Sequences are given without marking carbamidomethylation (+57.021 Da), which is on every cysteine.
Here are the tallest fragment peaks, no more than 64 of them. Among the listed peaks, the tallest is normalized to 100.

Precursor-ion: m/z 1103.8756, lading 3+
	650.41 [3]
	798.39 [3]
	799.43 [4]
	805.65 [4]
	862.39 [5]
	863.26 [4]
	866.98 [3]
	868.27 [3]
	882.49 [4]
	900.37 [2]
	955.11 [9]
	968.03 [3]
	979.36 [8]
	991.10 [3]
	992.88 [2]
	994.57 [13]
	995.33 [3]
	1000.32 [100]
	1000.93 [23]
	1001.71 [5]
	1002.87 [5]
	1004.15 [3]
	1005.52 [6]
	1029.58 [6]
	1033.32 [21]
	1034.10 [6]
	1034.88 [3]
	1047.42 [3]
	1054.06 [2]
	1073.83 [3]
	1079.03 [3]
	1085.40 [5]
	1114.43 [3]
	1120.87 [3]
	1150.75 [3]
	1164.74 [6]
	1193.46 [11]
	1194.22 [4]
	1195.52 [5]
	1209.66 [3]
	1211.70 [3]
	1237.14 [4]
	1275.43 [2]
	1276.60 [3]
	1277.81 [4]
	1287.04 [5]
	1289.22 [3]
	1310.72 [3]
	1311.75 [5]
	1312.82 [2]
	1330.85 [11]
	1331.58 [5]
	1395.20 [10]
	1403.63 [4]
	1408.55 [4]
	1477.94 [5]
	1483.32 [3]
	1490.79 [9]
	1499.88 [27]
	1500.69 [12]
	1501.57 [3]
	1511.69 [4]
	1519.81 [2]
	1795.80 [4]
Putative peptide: VLVPLGASTSGSQFLEPDGM(+15.99)FPNHIPNPEDK
Match confidence: strong
Mods: oxidation on M20 | Calculated monoisotopic mass: 3308.6023 Da | Error: +0.8 ppm | Explained intensity: 48% | Bond coverage: 8 of 30 | Source protein: phosphoglucomutase (alpha-D-glucose-1,6-bisphosphate-dependent) (KP509_39G013100, A0A8T2PY76) | Stretches of unproven order: V1-L2, P4-A7, T9-S10, S12-E16, P17-D18, G19-K31
Fragment matches:
mz,ion
1511.69,y13
862.39,y15^2
1164.74,y20^2
1193.46,y21^2
1287.04,y23^2
1330.85,y24^2
1499.88,y28^2
1000.32,y28^3
1033.32,y29^3
650.41,b7
1490.79,y28-18^2
994.57,y28-18^3 or y28-17^3

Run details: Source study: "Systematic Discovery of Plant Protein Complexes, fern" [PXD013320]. The analysed material came from Ceratopteris richardii. The protein sample was treated with trypsin for digestion. The instrument was Orbitrap Fusion. Fragment masses are of low resolution, good to about 0.5 m/z.